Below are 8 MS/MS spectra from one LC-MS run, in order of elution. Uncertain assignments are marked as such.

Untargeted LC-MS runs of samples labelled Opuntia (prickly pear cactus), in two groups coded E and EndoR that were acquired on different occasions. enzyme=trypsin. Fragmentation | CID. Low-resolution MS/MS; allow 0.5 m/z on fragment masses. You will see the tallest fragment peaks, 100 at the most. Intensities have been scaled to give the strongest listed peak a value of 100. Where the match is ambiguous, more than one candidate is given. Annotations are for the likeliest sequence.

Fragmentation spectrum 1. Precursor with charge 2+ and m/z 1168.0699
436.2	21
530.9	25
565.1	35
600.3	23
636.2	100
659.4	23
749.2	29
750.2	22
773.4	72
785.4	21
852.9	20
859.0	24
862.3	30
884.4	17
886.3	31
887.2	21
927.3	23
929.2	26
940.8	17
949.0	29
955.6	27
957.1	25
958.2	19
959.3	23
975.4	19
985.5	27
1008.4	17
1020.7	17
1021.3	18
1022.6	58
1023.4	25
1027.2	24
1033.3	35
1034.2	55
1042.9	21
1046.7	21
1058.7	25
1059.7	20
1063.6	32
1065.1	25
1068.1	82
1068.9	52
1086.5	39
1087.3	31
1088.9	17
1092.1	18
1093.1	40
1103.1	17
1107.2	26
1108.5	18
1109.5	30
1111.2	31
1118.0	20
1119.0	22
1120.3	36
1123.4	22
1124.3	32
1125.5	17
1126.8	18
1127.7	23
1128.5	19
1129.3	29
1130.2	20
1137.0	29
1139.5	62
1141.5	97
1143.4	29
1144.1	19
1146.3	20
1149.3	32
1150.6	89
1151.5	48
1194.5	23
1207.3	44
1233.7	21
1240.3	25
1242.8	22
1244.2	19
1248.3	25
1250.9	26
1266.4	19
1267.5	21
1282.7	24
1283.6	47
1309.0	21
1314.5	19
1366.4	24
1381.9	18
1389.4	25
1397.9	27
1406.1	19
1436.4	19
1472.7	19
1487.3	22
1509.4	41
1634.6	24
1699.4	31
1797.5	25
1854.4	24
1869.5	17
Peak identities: 436.2 is y3 +NFR, 565.1 is y4 +E, 636.2 is y5 +A, 749.2 is y6 +L, 862.3 is y7 +L, 1022.6 is y8 +C[+57.0215], 1093.1 is y9 +A, 1207.3 is y10 +N, 1509.4 is y13 +SNT, 927.3 is y17²⁺, 1033.3 is y19²⁺ +VI, 1139.5 is y21²⁺ +LV, 1027.2 is b11, 1699.4 is b17
Best candidate: GLVVIGGDDSNTNAC[+57.0215]LLAENFR
Conf.: strong
Modified residues: carbamidomethylation on C15
Share of listed intensity explained: 20%
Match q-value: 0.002

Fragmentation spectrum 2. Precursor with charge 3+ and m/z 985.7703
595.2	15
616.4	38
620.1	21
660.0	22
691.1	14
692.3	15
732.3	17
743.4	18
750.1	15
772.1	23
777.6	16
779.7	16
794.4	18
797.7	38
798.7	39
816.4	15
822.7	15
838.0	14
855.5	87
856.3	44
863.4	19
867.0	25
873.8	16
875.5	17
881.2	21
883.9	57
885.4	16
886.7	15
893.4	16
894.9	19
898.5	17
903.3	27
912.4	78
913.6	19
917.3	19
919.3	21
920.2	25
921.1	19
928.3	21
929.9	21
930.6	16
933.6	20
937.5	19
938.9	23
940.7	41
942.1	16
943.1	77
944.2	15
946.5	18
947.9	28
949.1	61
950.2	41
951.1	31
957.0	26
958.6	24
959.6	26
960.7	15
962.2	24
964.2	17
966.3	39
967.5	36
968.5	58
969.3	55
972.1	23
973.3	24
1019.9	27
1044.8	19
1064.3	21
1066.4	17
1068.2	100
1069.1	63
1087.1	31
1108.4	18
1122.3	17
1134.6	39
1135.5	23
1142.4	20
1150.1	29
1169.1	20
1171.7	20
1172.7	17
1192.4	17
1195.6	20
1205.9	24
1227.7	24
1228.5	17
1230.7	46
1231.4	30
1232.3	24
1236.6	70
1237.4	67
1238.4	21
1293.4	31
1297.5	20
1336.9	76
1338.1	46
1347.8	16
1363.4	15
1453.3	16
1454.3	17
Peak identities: 620.1 is y6, 691.1 is y7 +A, 1230.7 is y12, 750.1 is y14²⁺ +D[+21.9819]M, 943.1 is y18²⁺, 1236.6 is y23²⁺, 1293.4 is y24²⁺ +I, 1336.9 is y25²⁺ +S, 797.7 is b15²⁺, 863.4 is b16²⁺ +M
Best candidate: LGLSIEEEEAAEDADMPALEEAGAEESK, carrying a sodium ion in place of a proton (+21.982 Da) at an undetermined site
Conf.: weak

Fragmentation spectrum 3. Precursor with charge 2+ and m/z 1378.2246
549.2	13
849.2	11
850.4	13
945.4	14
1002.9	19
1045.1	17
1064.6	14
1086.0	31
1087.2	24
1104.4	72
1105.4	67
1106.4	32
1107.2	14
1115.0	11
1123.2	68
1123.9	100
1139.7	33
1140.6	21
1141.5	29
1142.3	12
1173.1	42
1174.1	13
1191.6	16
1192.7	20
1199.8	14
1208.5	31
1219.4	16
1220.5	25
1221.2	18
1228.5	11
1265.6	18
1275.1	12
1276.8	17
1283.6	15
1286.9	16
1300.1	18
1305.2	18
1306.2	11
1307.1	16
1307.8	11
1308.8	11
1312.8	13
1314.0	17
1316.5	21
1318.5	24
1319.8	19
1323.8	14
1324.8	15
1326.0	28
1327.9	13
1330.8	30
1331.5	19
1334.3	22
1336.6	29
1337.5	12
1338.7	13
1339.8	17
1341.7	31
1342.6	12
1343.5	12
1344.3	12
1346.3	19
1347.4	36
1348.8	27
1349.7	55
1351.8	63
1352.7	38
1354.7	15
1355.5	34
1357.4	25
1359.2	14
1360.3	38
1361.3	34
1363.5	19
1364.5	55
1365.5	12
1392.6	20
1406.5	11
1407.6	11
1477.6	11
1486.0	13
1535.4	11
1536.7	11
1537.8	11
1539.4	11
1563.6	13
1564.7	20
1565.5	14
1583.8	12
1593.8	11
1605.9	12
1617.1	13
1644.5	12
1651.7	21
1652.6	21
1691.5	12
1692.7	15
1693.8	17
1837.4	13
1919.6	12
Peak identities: 549.2 is y4, 1104.4 is y10, 1219.4 is y11 +D, 1563.6 is y15, 1123.9 is y21²⁺, 1173.1 is y22²⁺ +V, 1208.5 is y23²⁺ +A, 1064.6 is b10, 1192.7 is b11 +Q, 1536.7 is b15, 1651.7 is b16 +D, 1537.8 is b15 M+1, 1652.6 is b16 M+1
Best candidate: LIIAVPNDN[+0.9840]LQSIGSDPSAATQFVQR
Conf.: very weak
Next best: LIIAVPN[+0.9840]DNLQSIGSDPSAATQFVQR - very weak; LIIAVPNDNLQSIGSDPSAATQ[+0.9840]FVQR - very weak; LIIAVPNDNLQ[+0.9840]SIGSDPSAATQFVQR - very weak
Positional isomers that this scan does not fully resolve.

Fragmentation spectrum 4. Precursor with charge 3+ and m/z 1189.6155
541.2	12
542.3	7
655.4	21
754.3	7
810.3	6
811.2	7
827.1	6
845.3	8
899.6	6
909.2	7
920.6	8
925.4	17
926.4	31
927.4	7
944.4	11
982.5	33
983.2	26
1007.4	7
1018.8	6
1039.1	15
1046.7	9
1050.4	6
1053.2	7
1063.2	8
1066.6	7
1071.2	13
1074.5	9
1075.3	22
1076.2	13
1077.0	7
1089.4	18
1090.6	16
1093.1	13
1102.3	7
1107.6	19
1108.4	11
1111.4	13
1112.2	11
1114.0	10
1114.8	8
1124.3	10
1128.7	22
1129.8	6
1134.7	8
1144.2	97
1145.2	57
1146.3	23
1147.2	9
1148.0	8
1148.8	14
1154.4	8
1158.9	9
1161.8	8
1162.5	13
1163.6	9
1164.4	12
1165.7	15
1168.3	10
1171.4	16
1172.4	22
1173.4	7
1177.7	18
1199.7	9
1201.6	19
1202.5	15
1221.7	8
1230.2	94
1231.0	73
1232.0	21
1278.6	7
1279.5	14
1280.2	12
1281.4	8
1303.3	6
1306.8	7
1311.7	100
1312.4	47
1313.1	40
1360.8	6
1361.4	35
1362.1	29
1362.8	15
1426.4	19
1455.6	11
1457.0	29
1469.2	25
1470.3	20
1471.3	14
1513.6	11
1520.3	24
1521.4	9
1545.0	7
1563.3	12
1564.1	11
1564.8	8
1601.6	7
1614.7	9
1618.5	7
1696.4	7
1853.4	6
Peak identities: 541.2 is y5, 655.4 is y6 +N, 754.3 is y7 +V, 925.4 is y9 +GN, 1111.4 is y10 +W, 982.5 is y17²⁺, 1039.1 is y18²⁺ +I, 1144.2 is y20²⁺ +PL, 1201.6 is y21²⁺ +D, 1230.2 is y22²⁺ +G, 1311.7 is y23²⁺ +Y, 1361.4 is y24²⁺ +V, 1469.2 is y26²⁺ +SE, 1563.3 is y28²⁺ +ST, 845.3 is b8, 944.4 is b9 +V, 1107.6 is b10 +Y, 1164.4 is b11 +G, 1279.5 is b12 +D, 983.2 is b18²⁺, 1513.6 is b27²⁺, 1618.5 is b29²⁺ +PI, 1696.4 is b31²⁺ +GV, 1108.4 is b10 M+1, 1112.2 is y10 M+1
Best candidate: ILLTSTSEVYGDPLIHPQPETYWGNVNPIGVR via the M+1 peak
Conf.: strong
Modified residues: none
Share of listed intensity explained: 38%

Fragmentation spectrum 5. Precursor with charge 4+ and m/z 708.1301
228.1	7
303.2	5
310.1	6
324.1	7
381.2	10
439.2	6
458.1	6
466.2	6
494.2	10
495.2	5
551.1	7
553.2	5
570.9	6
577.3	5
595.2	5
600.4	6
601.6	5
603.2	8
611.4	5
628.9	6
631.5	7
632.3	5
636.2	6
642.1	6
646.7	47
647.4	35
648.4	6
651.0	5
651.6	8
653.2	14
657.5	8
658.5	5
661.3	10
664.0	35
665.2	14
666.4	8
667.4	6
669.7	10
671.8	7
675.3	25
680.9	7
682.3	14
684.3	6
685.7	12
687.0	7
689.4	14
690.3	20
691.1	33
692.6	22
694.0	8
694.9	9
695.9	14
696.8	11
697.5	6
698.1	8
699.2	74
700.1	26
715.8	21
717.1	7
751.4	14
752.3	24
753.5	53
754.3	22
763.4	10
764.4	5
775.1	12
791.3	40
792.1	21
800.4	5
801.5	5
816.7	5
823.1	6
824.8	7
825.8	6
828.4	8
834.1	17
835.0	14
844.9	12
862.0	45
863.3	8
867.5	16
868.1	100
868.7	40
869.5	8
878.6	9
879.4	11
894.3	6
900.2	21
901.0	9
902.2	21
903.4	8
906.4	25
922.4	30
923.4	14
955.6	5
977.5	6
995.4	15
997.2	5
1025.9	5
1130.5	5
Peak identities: 303.2 is y2 +RK, 647.4 is y5 +QTD, 751.4 is y12²⁺, 844.9 is y14²⁺ +SV, 902.2 is y15²⁺ +D, 995.4 is y17²⁺ +SV, 664.0 is y17³⁺, 715.8 is y19³⁺ +GV, 753.5 is y20³⁺ +L, 791.3 is y21³⁺ +I, 868.1 is y23³⁺ +TE, 228.1 is b2 +LN, 458.1 is b4 +TE, 684.3 is b6 +IL, 648.4 is y5 M+1
Best candidate: LNTEILGVSVDSVFSHLAWIQTDRK via the M+1 peak
Conf.: very strong
Modified residues: none
Share of listed intensity explained: 27%
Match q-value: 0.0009

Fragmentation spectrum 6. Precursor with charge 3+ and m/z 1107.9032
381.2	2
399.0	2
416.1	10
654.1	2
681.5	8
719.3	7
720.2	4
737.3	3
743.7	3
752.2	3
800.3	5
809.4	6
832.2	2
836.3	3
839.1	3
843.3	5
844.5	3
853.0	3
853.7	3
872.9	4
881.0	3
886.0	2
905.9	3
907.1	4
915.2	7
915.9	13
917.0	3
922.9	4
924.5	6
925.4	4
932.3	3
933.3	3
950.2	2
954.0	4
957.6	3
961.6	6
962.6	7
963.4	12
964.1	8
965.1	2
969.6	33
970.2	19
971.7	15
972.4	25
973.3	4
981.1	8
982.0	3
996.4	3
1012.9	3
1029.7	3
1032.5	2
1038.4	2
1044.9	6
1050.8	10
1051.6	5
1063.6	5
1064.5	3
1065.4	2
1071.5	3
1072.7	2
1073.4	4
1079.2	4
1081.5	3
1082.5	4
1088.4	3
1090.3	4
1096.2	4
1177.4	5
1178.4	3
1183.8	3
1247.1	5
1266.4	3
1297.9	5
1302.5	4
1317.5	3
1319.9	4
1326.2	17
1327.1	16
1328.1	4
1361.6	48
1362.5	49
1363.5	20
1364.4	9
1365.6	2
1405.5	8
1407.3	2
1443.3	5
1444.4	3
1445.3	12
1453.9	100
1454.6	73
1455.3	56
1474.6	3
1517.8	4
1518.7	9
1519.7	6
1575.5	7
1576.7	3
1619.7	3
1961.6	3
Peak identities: nothing assigned
Best candidate: no reliable match

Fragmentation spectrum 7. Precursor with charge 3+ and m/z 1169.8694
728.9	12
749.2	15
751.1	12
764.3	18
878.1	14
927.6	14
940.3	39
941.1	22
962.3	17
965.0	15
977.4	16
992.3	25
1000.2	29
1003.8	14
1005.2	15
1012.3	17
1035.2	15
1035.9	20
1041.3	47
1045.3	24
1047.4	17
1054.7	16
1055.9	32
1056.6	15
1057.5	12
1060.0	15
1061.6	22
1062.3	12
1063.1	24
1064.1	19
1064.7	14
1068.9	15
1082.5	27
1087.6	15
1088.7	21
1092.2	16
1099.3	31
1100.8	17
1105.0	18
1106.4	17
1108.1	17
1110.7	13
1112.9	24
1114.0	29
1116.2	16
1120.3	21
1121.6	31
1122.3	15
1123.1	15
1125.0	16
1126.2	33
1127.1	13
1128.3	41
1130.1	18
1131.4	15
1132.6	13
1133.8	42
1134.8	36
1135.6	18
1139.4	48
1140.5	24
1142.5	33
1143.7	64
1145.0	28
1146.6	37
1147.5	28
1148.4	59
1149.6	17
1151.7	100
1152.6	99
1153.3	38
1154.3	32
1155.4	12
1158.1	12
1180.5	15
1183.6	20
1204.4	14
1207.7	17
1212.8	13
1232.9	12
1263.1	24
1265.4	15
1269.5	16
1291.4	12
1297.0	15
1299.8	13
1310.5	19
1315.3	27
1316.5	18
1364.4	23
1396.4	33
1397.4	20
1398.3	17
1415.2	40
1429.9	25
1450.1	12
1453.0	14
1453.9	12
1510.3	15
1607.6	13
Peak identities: 749.2 is y7, 977.4 is y9 +VE, 1396.4 is y12 +MC[+57.0215]Q, 1148.4 is y20²⁺, 1415.2 is y25²⁺, 1055.9 is b20²⁺, 1121.6 is b21²⁺ +M, 1315.3 is b24²⁺ +C[+57.0215]QV, 1397.4 is y12 M+1
Best candidate: ASGYGIESGYLNSVEEDLLIMC[+57.0215]QVESEDAAEK via the M+1 peak
Conf.: weak

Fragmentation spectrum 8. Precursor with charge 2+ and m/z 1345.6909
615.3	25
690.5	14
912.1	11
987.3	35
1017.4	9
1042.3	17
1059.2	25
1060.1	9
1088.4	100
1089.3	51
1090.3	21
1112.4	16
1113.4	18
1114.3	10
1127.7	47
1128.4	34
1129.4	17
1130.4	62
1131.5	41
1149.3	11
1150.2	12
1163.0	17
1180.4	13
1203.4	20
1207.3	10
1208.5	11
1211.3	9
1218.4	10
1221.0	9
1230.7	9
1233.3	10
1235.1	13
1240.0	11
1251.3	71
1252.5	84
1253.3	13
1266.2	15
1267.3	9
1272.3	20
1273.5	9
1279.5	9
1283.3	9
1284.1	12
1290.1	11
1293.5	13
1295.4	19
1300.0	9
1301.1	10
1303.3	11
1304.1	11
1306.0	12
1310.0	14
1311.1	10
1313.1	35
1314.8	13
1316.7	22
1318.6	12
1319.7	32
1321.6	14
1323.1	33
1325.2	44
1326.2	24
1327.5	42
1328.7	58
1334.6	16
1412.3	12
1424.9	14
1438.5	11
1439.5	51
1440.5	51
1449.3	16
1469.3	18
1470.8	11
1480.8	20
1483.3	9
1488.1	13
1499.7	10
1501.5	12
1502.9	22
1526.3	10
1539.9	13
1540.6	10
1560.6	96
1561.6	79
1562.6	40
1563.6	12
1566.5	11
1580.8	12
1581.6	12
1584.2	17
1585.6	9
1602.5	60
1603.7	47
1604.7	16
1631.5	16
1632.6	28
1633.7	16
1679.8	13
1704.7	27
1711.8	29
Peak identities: 987.3 is y9, 1088.4 is y10 +T, 1251.3 is y11 +Y, 1560.6 is y14 +PIV, 1631.5 is y15 +A, 912.1 is b8, 1059.2 is b9 +F, 1130.4 is b10 +A, 1439.5 is b13 +PIV, 1602.5 is b14 +Y, 1042.3 is b9-NH3, 1112.4 is b10-H2O, 1113.4 is b10-NH3, 1585.6 is b14-NH3, 1060.1 is b9 M+1, 1089.3 is y10 M+1, 1114.3 is b10-NH3 M+1, 1131.5 is b10 M+1, 1440.5 is b13 M+1, 1561.6 is y14 M+1, 1603.7 is b14 M+1
Best candidate: VLIDNIEDFAPIVYTPTVGLVC[+57.0215]QN
Conf.: weak